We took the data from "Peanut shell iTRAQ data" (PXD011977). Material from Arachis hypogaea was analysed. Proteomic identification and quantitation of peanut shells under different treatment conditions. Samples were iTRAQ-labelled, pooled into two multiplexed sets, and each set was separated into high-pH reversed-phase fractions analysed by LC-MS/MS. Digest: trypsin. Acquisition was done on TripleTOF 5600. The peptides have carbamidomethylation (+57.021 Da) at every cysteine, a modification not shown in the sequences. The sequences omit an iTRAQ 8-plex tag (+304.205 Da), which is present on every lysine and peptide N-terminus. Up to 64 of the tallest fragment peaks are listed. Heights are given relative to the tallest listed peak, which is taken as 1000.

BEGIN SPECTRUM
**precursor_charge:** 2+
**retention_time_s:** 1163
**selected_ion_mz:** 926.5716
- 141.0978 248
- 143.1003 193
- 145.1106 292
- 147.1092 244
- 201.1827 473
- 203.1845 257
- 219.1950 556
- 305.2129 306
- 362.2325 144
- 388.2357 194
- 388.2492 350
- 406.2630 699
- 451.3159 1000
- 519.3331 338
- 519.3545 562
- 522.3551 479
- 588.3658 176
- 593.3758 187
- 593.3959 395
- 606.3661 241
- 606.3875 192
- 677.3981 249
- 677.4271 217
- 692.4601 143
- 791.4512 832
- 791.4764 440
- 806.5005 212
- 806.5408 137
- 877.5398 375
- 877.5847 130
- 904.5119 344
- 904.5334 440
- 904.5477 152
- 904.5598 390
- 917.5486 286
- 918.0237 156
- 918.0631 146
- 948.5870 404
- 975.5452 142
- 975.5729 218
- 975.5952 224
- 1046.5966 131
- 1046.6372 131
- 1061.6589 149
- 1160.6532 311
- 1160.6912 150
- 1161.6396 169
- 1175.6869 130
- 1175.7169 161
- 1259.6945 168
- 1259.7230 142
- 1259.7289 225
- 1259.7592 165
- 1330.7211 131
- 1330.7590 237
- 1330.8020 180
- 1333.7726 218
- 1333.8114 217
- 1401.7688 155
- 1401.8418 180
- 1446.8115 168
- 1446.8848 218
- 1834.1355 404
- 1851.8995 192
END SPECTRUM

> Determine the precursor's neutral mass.
Mass (neutral) 1851.129 Da, computed as (m/z − 1.00728) × 2.

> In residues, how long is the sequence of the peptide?
A total of 13 residues.

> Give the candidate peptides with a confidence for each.
1. TISANIAANVAAK (near certain)

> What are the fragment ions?
305.2129 [cleaved tag]; 406.2630 [b1]; 451.3159 [y1]; 519.3545 [b2]; 522.3551 [y2]; 588.3658 [y9++]; 593.3959 [y3]; 606.3661 [b3]; 692.4601 [y4]; 791.4512 [b5]; 806.5005 [y5]; 877.5398 [y6]; 904.5334 [b6]; 917.5486 [precursor-H2O++]; 918.0631 [precursor-NH3++]; 948.5870 [y7]; 975.5729 [b7]; 1046.5966 [b8]; 1061.6589 [y8]; 1160.6532 [b9]; 1175.7169 [y9]; 1259.7289 [b10]; 1330.7590 [b11]; 1333.7726 [y11]; 1446.8848 [y12]

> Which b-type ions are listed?
b1, b2, b3, b5, b6, b7, b8, b9, b10 and b11.

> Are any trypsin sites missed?
Count: 0.

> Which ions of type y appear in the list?
y1, y2, y3, y4, y5, y6, y7, y8, y9, y11 and y12.